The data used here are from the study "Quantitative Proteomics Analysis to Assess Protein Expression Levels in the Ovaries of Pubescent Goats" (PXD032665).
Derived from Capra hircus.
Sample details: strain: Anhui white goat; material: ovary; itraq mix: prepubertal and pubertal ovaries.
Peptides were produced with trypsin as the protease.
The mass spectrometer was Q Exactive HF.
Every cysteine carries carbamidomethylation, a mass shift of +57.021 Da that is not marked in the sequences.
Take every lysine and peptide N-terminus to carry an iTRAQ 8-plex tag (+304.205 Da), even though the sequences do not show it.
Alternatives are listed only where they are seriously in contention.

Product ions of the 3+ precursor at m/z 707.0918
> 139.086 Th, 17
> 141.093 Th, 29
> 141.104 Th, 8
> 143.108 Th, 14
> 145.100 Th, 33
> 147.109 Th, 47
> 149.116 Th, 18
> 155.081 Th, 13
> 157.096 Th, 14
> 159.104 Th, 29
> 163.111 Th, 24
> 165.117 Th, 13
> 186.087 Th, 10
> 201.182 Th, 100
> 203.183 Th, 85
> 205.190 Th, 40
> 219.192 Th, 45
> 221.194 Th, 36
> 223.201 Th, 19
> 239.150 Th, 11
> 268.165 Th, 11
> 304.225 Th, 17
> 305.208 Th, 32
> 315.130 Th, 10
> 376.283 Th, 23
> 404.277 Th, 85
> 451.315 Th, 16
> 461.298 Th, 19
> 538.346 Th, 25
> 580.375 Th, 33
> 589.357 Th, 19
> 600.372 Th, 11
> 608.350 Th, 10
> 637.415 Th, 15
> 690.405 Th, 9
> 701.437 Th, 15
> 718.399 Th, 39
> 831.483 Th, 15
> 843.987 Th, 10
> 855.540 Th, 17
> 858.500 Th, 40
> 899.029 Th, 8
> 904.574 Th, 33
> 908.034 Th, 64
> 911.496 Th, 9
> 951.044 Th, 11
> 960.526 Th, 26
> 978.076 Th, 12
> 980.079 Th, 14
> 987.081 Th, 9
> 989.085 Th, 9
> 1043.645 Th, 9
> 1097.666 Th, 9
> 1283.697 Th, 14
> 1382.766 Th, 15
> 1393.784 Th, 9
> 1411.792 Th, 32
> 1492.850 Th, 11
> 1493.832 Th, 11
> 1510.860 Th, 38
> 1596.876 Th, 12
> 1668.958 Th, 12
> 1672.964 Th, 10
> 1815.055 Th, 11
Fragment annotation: 451.315 = y1 +K | 538.346 = y2 +S | 637.415 = y3 +V | 904.574 = y6 +PGI | 580.375 = y8++ +VR | 701.437 = y10++ +IE | 858.500 = y13++ +GQE | 404.277 = b1 +V | 461.298 = b2 +G | 589.357 = b3 +Q | 718.399 = b4 +E | 831.483 = b5 +I | 960.526 = b6 +E | 608.350 = b8++ +VR | 1668.958 = b13 | 1043.645 = y7-NH3 | 376.283 = a1 | 690.405 = a4 | 268.165 = internal PGI | 315.130 = internal GQE | 305.208 = intact tag
Candidate: VGQEIEVRPGIVSK - 0.99
Chemical formula: C80[13C]14H163N25[15N]2O27; Monoisotopic mass: 2118.2622 Da; Share of listed intensity explained: 34%; Protein match: Eukaryotic translation initiation factor 2 subunit 3 (EIF2S3B, A0A452DQ55); Species: Capra hircus; Neutral mass: 2118.254 Da; Order not shown by the fragments: V7-R8, P9-I11